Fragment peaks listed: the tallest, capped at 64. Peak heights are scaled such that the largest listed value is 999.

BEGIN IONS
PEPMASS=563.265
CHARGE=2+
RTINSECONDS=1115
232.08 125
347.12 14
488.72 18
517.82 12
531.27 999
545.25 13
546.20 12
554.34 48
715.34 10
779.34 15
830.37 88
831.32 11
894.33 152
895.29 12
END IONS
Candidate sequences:
- [+229.1629]-IC[+57.0215]M[+15.9949]EDGR - 0.90
PTMs: a TMT 6/10/11-plex tag on the N-terminus, carbamidomethylation on C2 and oxidation on M3 | Intensity explained: 24% | Backbone bonds with an ion: 2 of 6 | Precursor neutral mass: 1124.515 Da
Explained peaks:
232.08 → y2
347.12 → y3
554.34 → parent-18(2+)
779.34 → b4
894.33 → b5
895.29 → b5 13C

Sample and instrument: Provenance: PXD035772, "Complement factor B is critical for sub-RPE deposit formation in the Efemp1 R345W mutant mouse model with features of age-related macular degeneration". Sampled organism(s): Mus musculus. Enzyme: trypsin. Data were collected with CID fragmentation on Orbitrap Fusion Lumos. Fragment m/z values are accurate only to about 0.5.